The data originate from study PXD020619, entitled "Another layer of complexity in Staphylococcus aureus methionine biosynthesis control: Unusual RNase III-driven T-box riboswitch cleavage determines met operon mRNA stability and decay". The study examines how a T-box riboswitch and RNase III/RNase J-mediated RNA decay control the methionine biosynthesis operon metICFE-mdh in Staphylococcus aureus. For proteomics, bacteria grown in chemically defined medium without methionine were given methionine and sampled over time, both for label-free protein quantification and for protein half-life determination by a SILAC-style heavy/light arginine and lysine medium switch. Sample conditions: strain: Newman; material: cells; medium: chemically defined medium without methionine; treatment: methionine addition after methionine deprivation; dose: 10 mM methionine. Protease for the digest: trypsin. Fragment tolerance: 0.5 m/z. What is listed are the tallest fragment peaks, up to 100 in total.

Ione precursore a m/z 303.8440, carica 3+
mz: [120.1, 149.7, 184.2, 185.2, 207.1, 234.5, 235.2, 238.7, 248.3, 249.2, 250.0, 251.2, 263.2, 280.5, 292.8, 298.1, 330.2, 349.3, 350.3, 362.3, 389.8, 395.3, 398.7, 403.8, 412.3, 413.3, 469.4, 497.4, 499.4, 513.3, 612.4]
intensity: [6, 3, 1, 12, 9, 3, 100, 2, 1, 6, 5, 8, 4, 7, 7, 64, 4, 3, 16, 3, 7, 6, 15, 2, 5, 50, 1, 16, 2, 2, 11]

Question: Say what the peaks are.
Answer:
185.2	y1 +R(+10.01)
149.7	y2++ +I
413.3	y3 +D
207.1	y3++
330.2	y5++ +VF
398.7	y6++ +H
251.2	b2 +IH
350.3	b3 +V
497.4	b4 +F
249.2	b4++
612.4	b5 +D
395.3	y3-H2O
389.8	y6-H2O++
120.1	Imm-F

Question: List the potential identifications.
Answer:
* IHVFDIR(+10.01) (very strong)

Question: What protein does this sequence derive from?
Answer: Putative formate dehydrogenase SAV2309 (SAV2309, Q931G2), residues 449 to 455.